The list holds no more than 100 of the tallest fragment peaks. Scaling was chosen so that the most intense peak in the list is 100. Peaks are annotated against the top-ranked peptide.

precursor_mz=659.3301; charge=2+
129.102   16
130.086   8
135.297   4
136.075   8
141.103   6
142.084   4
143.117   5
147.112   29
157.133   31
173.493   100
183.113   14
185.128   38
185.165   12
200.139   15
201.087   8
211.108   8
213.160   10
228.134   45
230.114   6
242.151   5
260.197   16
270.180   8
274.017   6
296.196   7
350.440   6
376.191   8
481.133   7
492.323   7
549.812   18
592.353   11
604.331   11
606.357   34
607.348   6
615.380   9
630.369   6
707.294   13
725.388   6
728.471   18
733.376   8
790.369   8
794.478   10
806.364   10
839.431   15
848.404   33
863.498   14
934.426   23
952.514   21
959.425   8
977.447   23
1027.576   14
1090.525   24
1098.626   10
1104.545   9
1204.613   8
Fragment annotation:
- 147.112: y1 +K
- 260.197: y2 +L
- 604.331: y5 +TQD
- 733.376: y6 +E
- 848.404: y7 +D
- 977.447: y8 +E
- 1090.525: y9 +L
- 228.134: b2 +IN
- 129.102: y1-H2O
- 130.086: y1-NH3
- 959.425: y8-H2O
- 211.108: b2-NH3
- 200.139: a2
Peptide matches: {"INLEDETQDLK": "near certain"}
Modifications: none
Calculated mass: 1316.6460 Da
Precursor mass error: -0.2 ppm
Matched intensity: 30%
Bond coverage: 7 of 10
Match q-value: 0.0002

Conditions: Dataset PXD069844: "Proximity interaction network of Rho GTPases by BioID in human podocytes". Organism of origin: Homo sapiens. Sample conditions: material: immortalized podocytes, streptavidin pulldown. Protein cleavage by trypsin. The peptides were measured on Orbitrap Fusion.